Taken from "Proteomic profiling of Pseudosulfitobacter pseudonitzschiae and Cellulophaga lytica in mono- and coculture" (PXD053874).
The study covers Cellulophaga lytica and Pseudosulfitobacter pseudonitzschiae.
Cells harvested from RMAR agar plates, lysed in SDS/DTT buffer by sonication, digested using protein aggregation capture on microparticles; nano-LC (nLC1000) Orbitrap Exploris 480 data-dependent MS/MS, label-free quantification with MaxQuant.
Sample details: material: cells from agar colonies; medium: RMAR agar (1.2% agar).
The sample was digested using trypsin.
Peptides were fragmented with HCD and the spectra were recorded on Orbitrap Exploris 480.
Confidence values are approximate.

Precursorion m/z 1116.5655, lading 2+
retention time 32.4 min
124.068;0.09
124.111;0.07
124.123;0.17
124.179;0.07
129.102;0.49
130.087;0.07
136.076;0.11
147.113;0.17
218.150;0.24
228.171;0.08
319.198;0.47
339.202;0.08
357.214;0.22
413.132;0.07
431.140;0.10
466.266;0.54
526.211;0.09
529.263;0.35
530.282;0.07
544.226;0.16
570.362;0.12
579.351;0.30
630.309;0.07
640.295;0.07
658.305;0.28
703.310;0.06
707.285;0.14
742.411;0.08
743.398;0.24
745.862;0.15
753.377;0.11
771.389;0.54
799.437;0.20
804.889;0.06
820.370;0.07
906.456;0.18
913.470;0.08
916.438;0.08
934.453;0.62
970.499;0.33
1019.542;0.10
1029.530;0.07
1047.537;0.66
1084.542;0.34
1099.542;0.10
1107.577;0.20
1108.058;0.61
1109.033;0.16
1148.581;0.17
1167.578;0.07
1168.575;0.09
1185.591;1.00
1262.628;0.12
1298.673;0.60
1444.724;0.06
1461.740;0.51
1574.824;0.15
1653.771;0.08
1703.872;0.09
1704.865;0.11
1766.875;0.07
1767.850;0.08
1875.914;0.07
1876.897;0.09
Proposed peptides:
  KVEGDELYITNGNGYLFTAK, probability 99%
Chemical formula: C101H154N24O33; Calculated monoisotopic mass: 2231.1110 Da; Precursor error: +2.4 ppm; Intensity explained: 86%; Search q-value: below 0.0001; Organism: Cellulophaga lytica; Residues the ladder does not order: K1-V2, G4-D5
Peak annotations:
124.068;0.09 = unassigned
124.111;0.07 = unassigned
124.123;0.17 = unassigned
124.179;0.07 = unassigned
129.102;0.49 = y1-H2O
130.087;0.07 = y1-NH3
136.076;0.11 = immonium Y
147.113;0.17 = y1
218.150;0.24 = y2
228.171;0.08 = b2
319.198;0.47 = y3
339.202;0.08 = b3-H2O
357.214;0.22 = b3
413.132;0.07 = unassigned
431.140;0.10 = int EGDE
466.266;0.54 = y4
526.211;0.09 = unassigned
529.263;0.35 = b5
530.282;0.07 = unassigned
544.226;0.16 = unassigned
570.362;0.12 = unassigned
579.351;0.30 = y5
630.309;0.07 = a6
640.295;0.07 = b6-H2O
658.305;0.28 = b6
703.310;0.06 = unassigned
707.285;0.14 = unassigned
742.411;0.08 = y6
743.398;0.24 = a7
745.862;0.15 = b14++
753.377;0.11 = b7-H2O
771.389;0.54 = b7
799.437;0.20 = y7
804.889;0.06 = unassigned
820.370;0.07 = unassigned
906.456;0.18 = a8
913.470;0.08 = y8
916.438;0.08 = b8-H2O
934.453;0.62 = b8
970.499;0.33 = y9
1019.542;0.10 = a9
1029.530;0.07 = b9-H2O
1047.537;0.66 = b9
1084.542;0.34 = y10
1099.542;0.10 = unassigned
1107.577;0.20 = unassigned
1108.058;0.61 = p-NH3++
1109.033;0.16 = unassigned
1148.581;0.17 = b10
1167.578;0.07 = y11-H2O
1168.575;0.09 = y11-NH3
1185.591;1.00 = y11
1262.628;0.12 = b11
1298.673;0.60 = y12
1444.724;0.06 = y13-NH3
1461.740;0.51 = y13
1574.824;0.15 = y14
1653.771;0.08 = b15
1703.872;0.09 = y15
1704.865;0.11 = y15 13C
1766.875;0.07 = b16
1767.850;0.08 = unassigned
1875.914;0.07 = y17
1876.897;0.09 = unassigned